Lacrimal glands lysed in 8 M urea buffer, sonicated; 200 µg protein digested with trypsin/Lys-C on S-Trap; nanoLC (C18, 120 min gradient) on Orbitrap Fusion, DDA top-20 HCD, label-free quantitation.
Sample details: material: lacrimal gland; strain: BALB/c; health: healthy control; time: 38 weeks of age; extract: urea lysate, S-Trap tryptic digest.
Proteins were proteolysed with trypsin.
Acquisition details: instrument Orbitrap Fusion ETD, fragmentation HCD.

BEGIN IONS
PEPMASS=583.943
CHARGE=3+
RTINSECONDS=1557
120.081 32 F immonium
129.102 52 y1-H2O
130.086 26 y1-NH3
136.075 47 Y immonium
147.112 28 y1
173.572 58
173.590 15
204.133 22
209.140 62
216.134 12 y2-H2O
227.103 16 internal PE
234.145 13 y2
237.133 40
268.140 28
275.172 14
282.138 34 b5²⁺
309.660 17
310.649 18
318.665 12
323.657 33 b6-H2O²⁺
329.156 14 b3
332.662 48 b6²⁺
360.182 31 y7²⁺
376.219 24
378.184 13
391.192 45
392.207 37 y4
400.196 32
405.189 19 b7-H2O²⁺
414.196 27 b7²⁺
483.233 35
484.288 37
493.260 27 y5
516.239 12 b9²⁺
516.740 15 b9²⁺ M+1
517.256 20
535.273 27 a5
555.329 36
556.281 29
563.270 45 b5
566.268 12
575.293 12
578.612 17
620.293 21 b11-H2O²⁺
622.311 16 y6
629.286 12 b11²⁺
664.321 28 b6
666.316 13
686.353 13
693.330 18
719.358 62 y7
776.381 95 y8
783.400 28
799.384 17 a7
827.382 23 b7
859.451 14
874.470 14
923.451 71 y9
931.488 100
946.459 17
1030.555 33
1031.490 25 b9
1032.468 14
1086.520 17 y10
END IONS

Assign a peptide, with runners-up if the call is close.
{"GDRPHTYFGPETSASK": "almost certain"}

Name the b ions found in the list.
b3, b5, b6, b7, b9 and b11.

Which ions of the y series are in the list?
y1, y2, y4, y5, y6, y7, y8, y9 and y10.